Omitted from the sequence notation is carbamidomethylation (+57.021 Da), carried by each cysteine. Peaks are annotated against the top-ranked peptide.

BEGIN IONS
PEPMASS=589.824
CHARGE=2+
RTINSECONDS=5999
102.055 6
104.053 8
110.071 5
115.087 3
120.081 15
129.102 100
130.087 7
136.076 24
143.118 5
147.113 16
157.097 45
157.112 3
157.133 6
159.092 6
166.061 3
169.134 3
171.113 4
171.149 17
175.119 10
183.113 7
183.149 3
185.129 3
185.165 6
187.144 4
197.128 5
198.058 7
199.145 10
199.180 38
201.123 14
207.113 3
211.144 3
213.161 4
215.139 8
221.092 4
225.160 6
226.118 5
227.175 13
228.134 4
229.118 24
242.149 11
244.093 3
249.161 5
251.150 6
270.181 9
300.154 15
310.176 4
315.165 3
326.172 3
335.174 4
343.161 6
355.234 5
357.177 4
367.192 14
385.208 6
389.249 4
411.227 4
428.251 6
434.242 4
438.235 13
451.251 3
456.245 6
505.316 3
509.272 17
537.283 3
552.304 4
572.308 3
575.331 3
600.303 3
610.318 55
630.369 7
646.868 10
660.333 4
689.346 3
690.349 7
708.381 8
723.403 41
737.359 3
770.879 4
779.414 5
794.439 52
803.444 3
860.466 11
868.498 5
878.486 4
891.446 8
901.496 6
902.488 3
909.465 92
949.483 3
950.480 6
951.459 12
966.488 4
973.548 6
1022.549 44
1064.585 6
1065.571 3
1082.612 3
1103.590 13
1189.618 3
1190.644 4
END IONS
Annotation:
129.102 a2
130.087 y1-17
136.076 Imm-Y
147.113 y1
157.097 b2
157.133 internal AL-28
185.129 internal AL
185.165 internal VL-28
187.144 internal LT-28
197.128 internal LT-18
201.123 internal LD-28
213.161 internal VL
215.139 internal LT
221.092 internal GY
229.118 internal LD
270.181 b3
300.154 internal LDA
310.176 y2
385.208 b4
428.251 a5
438.235 y4
456.245 b5
509.272 y5
552.304 y11-18^2
610.318 y6
723.403 y7
794.439 y8
909.465 y9
1022.549 y10
Likeliest peptide: GVLDALTAAGYK (99%)
Molecular formula: C53H87N13O17 | Theoretical neutral mass: 1177.6343 Da | Backbone bonds with an ion: 9 of 11 | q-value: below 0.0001 | Observed mass: 1177.633 Da | Stretches of unproven order: G1-V2, A9-G10

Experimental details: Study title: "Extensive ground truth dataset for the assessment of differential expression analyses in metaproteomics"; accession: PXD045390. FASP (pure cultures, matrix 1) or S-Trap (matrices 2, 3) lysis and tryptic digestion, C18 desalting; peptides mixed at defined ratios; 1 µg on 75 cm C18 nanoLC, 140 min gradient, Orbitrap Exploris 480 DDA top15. The proteins were cleaved with trypsin. Peptides were fragmented with HCD and the spectra were recorded on Orbitrap Exploris 480.